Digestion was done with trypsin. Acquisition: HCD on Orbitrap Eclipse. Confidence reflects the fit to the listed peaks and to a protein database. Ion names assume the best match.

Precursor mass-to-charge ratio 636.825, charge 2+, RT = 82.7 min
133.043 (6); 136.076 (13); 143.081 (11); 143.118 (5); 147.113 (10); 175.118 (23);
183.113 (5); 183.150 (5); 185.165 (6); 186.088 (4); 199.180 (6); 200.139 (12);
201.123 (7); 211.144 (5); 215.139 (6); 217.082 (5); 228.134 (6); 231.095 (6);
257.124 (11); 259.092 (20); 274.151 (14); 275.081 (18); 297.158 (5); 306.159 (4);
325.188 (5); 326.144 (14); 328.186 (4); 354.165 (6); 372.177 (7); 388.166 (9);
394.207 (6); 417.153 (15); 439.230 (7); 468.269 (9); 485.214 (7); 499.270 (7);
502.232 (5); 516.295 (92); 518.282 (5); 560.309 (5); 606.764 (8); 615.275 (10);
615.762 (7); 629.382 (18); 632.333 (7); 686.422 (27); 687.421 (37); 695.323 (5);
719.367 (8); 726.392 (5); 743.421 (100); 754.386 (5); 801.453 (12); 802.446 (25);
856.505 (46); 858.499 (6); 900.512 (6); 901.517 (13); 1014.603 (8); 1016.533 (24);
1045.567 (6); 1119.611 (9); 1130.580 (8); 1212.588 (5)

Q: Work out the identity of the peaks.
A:
175.118,y1
306.159,y2
516.295,y4
629.382,y5
743.421,y6
856.505,y7
1016.533,y8
1130.580,y9
143.081,b2
257.124,b3
417.153,b4
499.270,y4-NH3
726.392,y6-NH3
183.150,IP-CO internal
186.088,AN internal
200.139,IN-CO internal
211.144,IP internal
228.134,IN internal
275.081,NC[Carbamidomethyl] internal
325.188,NIP internal
388.166,NC[Carbamidomethyl]I internal
133.043,imm C(cam)

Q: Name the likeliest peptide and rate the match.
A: AANC[Carbamidomethyl]INIPLMR - high, 99%

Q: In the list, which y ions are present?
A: y1, y2, y4, y5, y6, y7, y8 and y9.

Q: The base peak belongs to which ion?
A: At m/z 743.421: y6, corresponding to the last 6 residues (NIPLMR), charge 1+.